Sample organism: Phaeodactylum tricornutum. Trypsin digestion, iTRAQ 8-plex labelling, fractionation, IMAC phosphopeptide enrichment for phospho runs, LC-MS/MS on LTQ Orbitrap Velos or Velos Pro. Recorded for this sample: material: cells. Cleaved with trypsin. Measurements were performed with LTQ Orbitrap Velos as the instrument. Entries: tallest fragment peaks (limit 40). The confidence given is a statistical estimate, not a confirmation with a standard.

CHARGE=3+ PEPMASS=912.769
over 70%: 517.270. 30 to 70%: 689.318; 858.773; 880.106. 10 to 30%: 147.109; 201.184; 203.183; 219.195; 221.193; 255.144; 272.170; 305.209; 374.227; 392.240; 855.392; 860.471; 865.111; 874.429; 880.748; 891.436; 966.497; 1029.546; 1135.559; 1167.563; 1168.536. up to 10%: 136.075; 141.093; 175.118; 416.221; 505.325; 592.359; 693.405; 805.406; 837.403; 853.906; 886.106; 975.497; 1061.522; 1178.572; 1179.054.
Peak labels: 175.118: y1; 272.170: y2; 416.221: y4; 517.270: y5; 689.318: y7; 392.240: b1; 505.325: b2; 592.359: b3; 693.405: b4; 966.497: b7; 860.471: b11 2+; 255.144: y2-NH3; 975.497: b13-H3PO4 2+; 1061.522: b15-H3PO4 2+; 880.106: precursor-H3PO4 3+; 891.436: precursor-CH4SO 3+; 136.075: imm. Y; 305.209: cleaved tag
Possible peptides:
1. (itraq8)-SISTSADGTYK(itraq8)M(ox)T(ph)GDTGSPR (confidence 0.70)
2. (itraq8)-SISTSADGT(ph)YK(itraq8)M(ox)TGDTGSPR (confidence 0.15)
Source protein: Protein kinase domain-containing protein (PHATR_7088, B5Y4H6) | Taxon: Phaeodactylum tricornutum